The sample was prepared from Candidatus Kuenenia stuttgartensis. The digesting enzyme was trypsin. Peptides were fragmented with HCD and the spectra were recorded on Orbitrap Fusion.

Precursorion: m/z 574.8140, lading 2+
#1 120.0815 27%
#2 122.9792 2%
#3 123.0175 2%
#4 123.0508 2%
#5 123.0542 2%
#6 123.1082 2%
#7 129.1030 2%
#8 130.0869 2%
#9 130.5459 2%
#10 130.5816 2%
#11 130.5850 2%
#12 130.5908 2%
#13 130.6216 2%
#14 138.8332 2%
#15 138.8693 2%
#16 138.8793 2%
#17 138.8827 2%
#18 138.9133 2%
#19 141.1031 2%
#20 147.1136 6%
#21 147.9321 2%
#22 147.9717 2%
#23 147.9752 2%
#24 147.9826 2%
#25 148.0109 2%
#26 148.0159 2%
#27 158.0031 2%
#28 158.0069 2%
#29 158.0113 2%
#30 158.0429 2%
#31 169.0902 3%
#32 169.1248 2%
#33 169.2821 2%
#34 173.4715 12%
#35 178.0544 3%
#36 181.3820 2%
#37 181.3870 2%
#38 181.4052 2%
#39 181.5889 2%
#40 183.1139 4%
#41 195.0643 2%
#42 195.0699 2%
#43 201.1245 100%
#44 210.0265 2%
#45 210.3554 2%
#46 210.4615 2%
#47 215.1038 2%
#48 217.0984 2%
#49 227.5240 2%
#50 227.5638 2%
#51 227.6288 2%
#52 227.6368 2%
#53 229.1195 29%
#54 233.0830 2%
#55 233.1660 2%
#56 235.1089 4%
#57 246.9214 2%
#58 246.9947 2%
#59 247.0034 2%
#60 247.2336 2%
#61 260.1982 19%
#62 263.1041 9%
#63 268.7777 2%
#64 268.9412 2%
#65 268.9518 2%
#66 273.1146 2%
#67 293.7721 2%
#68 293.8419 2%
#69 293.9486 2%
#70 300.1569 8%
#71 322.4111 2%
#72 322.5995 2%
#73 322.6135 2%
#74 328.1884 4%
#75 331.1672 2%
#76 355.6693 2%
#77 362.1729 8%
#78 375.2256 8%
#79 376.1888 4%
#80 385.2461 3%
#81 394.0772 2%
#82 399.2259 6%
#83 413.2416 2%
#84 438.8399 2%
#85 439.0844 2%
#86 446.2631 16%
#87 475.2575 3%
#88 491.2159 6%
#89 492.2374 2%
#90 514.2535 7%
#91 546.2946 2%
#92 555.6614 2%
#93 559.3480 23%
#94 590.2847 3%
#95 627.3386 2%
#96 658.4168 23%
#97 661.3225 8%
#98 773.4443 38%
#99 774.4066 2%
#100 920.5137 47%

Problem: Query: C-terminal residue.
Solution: Lysine (K)

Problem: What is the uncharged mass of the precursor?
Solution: 1147.613 Da, found by subtracting 1.00728 from the m/z and multiplying the difference by 2.

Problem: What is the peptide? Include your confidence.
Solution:
  DLFDVIADIK - firm

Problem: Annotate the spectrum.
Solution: 147.11 = y1 +K; 260.20 = y2 +I; 375.23 = y3 +D; 446.26 = y4 +A; 559.35 = y5 +I; 658.42 = y6 +V; 773.44 = y7 +D; 920.51 = y8 +F; 229.12 = b2 +DL; 376.19 = b3 +F; 491.22 = b4 +D; 590.28 = b5 +V; 774.41 = b7 +IA; 129.10 = y1-H2O; 130.09 = y1-NH3; 201.12 = a2; 215.10 = internal DV; 235.11 = internal FD-CO; 263.10 = internal FD; 300.16 = internal IAD; 328.19 = internal DVI; 362.17 = internal FDV; 399.23 = internal DVIA; 413.24 = internal IADI; 475.26 = internal LFDV; 120.08 = F immonium

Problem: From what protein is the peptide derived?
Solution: Formate dehydrogenase, cytochrome b556 (FDO) subunit-like protein (fdoI, A0A2C9CK90, Kuenenia stuttgartiensis), residues 103 to 112.